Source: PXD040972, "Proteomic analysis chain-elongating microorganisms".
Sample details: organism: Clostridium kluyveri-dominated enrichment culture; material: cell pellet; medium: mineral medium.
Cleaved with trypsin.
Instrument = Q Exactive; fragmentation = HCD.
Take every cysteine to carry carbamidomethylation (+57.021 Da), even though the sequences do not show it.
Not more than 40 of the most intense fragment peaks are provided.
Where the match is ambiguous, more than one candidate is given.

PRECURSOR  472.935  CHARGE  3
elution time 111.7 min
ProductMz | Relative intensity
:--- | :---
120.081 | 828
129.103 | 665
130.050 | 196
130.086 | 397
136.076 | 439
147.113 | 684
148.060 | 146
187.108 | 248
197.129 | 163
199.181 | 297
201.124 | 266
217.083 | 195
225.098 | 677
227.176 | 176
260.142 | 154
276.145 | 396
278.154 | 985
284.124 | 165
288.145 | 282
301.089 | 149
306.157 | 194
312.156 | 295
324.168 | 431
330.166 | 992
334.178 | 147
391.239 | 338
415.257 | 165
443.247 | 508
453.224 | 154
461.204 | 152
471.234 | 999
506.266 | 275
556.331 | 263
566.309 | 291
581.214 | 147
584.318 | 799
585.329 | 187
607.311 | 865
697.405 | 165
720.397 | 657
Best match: HSVFLLLTDIMK [confident, 99%]
Modifications: none
Calculated monoisotopic mass: 1415.7847 Da
Matched intensity: 81%
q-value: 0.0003
Order not fixed by the main ion series: H1-S2
Marked peaks: 120.081 [F immonium], 129.103 [y1-H2O], 130.086 [y1-NH3], 147.113 [y1], 187.108 [internal-SV], 199.181 [internal-LL-CO], 217.083 [internal-TD], 225.098 [b2], 227.176 [internal-LL], 260.142 [y2-H2O], 278.154 [y2], 306.157 [b3-H2O], 312.156 [internal-LTD-H2O], 324.168 [b3], 330.166 [internal-LTD], 334.178 [internal-SVF], 391.239 [y3], 443.247 [internal-LLTD], 453.224 [b4-H2O], 461.204 [internal-TDIM], 471.234 [b4], 506.266 [y4], 566.309 [b5-H2O], 584.318 [b5], 607.311 [y5], 697.405 [b6], 720.397 [y6]